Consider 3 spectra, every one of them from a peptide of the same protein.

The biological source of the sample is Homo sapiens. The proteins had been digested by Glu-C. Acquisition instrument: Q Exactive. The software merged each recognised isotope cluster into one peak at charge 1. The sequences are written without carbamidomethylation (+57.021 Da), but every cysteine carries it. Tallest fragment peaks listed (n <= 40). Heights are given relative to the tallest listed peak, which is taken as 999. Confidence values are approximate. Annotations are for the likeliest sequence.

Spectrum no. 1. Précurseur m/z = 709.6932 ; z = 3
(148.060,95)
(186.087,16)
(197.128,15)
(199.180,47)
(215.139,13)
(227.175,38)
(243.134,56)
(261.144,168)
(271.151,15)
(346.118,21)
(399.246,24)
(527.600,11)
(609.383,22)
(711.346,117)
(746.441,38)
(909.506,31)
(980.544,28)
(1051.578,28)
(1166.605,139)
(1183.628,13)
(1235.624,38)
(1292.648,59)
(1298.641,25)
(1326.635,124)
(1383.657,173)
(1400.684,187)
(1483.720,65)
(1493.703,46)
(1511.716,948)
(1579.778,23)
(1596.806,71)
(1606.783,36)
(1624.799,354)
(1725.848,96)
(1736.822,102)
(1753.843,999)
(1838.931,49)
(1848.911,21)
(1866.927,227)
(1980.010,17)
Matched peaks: y1 (148.060), int(GQ) (186.087), int(IL-CO) (199.180), int(IL) (227.175), y2-H2O (243.134), y2 (261.144), b3 (271.151), int(CGQ) (346.118), b4 (399.246), b6 (609.383), b7 (746.441), b8 (909.506), b9 (980.544), b10 (1051.578), b11 (1166.605), a12 (1298.641), b12 (1326.635), b13 (1383.657), a14 (1483.720), b14-H2O (1493.703), b14 (1511.716), a15 (1596.806), b15-H2O (1606.783), b15 (1624.799), a16 (1725.848), b16-NH3 (1736.822), b16 (1753.843), a17 (1838.931), b17-H2O (1848.911), b17 (1866.927), b18 (1980.010)
Likeliest peptide: GGRKPLHYAADCGQLEILE
Estimated probability: 99%
Other possibilities: n/a

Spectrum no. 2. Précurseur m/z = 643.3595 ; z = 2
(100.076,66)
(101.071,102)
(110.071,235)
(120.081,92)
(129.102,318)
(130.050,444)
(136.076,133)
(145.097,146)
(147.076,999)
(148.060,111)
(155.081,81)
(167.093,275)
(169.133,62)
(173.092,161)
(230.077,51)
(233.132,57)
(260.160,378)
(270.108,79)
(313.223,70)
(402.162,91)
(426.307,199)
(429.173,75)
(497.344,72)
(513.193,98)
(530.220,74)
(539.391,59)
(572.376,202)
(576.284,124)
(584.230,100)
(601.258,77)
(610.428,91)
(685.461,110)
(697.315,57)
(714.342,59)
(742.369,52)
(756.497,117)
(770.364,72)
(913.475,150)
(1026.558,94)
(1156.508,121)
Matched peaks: imm. Q (101.071), y1-NH3 (130.050), a2 (145.097), y1 (147.076), b2-H2O (155.081), b2 (173.092), int(DN) (230.077), y2 (260.160), b3-H2O (270.108), int(AIK) (313.223), b4 (402.162), int(IKAL) (426.307), int(DNQA) (429.173), b5-NH3 (513.193), b5 (530.220), y5 (572.376), b6-NH3 (584.230), b6 (601.258), y6 (685.461), b7-NH3 (697.315), b7 (714.342), y7 (756.497), b9 (913.475), b10 (1026.558)
Likeliest peptide: ATDNQAIKALLQ
Estimated probability: 99%
Other possibilities: n/a

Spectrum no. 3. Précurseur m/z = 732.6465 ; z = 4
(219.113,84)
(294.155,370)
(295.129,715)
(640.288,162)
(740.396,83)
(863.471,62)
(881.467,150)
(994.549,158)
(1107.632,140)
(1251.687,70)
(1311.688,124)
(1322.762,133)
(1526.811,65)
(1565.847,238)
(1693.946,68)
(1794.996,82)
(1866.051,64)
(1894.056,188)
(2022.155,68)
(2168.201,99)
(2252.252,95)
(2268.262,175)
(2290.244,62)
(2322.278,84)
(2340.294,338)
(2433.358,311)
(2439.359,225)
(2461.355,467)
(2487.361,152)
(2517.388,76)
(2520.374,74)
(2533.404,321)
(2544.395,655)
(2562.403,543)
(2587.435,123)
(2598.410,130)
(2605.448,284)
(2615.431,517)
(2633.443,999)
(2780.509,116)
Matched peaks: int(AF) (219.113), b3 (294.155), y2 (295.129), b6 (640.288), b8 (881.467), b9 (994.549), b10 (1107.632), b12 (1322.762), b15 (1565.847), b16 (1693.946), b17 (1794.996), a18 (1866.051), b18 (1894.056), b19 (2022.155), a24 (2433.358), b24 (2461.355), b25-H2O (2544.395), b25 (2562.403), a26 (2605.448), b26-H2O (2615.431), b26 (2633.443), b27 (2780.509)
Likeliest peptide: GHVSCVKLLLSKGADKTVKGPDGLTAFE
Estimated probability: 99%
Other possibilities: n/a

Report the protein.
Myotrophin (MTPN, P58546).

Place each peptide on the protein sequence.
GGRKPLHYAADCGQLEILE (34-52), GHVSCVKLLLSKGADKTVKGPDGLTAFE (79-106), ATDNQAIKALLQ (107-118).

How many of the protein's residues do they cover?
Of the 118 residues in the protein, the peptides cover 59, or 50%.